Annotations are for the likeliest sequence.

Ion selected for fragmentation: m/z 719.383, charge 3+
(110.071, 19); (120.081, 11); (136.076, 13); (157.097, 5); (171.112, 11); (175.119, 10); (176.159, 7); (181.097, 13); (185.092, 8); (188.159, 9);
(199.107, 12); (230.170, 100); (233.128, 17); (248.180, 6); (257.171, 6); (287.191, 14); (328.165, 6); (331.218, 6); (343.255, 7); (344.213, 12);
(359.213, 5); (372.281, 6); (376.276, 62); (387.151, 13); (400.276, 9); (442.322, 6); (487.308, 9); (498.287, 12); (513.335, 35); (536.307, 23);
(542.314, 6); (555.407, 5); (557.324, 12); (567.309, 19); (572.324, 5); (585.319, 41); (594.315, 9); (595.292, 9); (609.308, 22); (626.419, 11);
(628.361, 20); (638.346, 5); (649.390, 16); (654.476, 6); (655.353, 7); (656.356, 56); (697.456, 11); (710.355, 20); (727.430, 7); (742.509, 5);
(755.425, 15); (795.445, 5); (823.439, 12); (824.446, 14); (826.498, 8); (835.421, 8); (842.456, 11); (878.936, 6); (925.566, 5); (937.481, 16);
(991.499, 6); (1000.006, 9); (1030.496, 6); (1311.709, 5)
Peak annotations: y1 at 376.276, y2 at 536.307, y3 at 649.390, b1 at 331.218, b3 at 609.308, b4 at 710.355, b5 at 823.439, b6 at 937.481, a5 at 795.445, imm. Y at 136.076, intact tag at 230.170
Best match: (+229.16)-TYDTINPTDGSIIC(+57.02)K(+229.16) (99%)
Formula: C88[13C]8H156N20[15N]2O31S; Intensity explained: 33%; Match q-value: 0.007; Order taken from the database: Y2-D3, P7-I12
Likely interfering peptide: (+229.16)-GGPGSAVSPYPTFNPSSDVEALHK(+229.16), charge 4, m/z 718.88; its peaks: b2 at 344.213, b4 at 498.287, y2 at 513.335, b5 at 585.319, y3 at 626.419, b6 at 656.356, y4 at 697.456, b7 at 755.425, y5 at 826.498, b8 at 842.456, y6 at 925.566, y10 at 1311.709

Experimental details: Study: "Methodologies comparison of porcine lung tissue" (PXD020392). The biological source of the sample is Sus scrofa domesticus. Experimental condition: material: lung tissue; tmt mix: control and hydrogen sulfide inhalation lung samples; fraction: fraction 4. Peptides were generated by digestion with trypsin. Spectra from Orbitrap Fusion Lumos, fragmentation method HCD.